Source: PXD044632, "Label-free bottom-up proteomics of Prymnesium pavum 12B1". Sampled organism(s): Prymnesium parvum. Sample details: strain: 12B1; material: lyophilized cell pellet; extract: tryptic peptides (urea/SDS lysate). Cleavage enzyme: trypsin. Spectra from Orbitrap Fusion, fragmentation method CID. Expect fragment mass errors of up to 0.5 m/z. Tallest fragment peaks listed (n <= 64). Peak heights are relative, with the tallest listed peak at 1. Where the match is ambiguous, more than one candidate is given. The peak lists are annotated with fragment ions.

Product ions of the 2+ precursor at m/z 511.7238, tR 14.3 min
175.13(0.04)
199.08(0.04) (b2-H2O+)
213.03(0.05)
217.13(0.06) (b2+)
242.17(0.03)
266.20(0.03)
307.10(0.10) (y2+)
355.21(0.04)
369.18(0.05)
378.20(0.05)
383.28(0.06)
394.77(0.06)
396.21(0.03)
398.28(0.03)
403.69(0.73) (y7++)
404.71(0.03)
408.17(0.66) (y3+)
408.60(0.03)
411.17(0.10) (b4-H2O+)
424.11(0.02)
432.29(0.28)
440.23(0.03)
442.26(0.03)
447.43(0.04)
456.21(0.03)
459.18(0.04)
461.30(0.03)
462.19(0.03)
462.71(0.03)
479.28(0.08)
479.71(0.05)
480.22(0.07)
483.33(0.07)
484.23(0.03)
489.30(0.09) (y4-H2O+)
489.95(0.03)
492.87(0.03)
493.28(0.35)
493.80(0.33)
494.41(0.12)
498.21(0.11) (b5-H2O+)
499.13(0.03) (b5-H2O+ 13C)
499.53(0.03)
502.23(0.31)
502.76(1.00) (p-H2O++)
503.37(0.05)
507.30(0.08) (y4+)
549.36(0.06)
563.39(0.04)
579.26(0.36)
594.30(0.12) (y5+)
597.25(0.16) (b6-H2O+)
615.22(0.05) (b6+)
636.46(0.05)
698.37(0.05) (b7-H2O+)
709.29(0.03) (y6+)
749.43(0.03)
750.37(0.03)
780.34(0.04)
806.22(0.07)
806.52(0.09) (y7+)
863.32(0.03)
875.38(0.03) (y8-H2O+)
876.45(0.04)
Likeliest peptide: ESPDSVTC(cam)K 0.99
Chemical formula: C40H67N11O18S
Bonds covered: 6 of 8
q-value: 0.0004
Protein: Pyruvate kinase (AB1Y20_019140, A0AB34JQV2)
Order not shown by the fragments: E1-S2, C8-K9